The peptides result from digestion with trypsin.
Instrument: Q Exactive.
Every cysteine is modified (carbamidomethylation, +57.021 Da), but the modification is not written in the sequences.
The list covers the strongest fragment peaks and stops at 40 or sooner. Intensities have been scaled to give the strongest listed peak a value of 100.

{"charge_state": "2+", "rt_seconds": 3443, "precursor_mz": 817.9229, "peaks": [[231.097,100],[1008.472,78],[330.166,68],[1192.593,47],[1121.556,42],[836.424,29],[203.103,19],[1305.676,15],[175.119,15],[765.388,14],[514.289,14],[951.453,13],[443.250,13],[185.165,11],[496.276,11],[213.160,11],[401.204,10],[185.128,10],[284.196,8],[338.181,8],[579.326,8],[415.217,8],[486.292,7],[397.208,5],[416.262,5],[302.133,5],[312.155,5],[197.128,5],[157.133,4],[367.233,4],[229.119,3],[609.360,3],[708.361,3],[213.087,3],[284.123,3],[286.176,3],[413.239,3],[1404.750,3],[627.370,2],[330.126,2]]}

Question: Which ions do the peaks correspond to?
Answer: y1 +R (175.119), y2 +Y (338.181), y4 +QL (579.326), y5 +E (708.361), y6 +G (765.388), y7 +A (836.424), y8 +D (951.453), y9 +G (1008.472), y10 +L (1121.556), y11 +A (1192.593), y12 +I (1305.676), y13 +V (1404.750), b2 +TE (231.097), b3 +V (330.166), b4 +I (443.250), b5 +A (514.289), b6 +L (627.370), b2-H2O (213.087), b3-H2O (312.155), b5-H2O (496.276), b6-H2O (609.360), a2 (203.103), a5 (486.292), internal IA-CO (157.133), internal IA (185.128), internal VI-CO (185.165), internal VI (213.160), internal EV (229.119), internal VIA (284.196), internal EVIA (413.239)

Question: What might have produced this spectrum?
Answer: TEVIALGDAGEQLYR (confidence 99%)